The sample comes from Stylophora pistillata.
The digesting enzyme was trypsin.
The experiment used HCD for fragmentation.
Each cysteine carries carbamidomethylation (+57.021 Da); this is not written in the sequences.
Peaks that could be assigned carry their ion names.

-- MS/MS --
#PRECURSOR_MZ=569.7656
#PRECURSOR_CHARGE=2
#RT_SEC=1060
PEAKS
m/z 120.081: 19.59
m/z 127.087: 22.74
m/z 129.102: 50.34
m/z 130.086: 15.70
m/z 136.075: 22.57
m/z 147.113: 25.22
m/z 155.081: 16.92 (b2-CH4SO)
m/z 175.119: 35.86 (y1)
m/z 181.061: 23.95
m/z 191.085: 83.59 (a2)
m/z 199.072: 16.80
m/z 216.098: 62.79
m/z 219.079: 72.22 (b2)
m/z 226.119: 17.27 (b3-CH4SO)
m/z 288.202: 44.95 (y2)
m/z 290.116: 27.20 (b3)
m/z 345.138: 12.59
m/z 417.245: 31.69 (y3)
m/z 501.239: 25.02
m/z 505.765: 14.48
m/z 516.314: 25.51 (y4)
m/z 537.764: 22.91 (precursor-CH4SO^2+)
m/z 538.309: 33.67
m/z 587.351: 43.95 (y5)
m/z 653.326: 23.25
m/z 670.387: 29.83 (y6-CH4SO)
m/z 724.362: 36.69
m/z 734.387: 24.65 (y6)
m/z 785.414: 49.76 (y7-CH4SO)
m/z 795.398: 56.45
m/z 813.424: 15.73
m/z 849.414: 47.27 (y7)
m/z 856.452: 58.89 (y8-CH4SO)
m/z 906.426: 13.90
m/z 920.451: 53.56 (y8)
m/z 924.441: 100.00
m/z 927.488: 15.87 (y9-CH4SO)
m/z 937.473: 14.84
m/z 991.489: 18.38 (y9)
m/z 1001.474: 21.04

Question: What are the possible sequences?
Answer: M[Oxidation]AADM[Oxidation]AVELR (confidence 99%)

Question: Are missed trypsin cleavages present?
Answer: Missed sites: 0.

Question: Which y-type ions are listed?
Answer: y1, y2, y3, y4, y5, y6, y7, y8 and y9.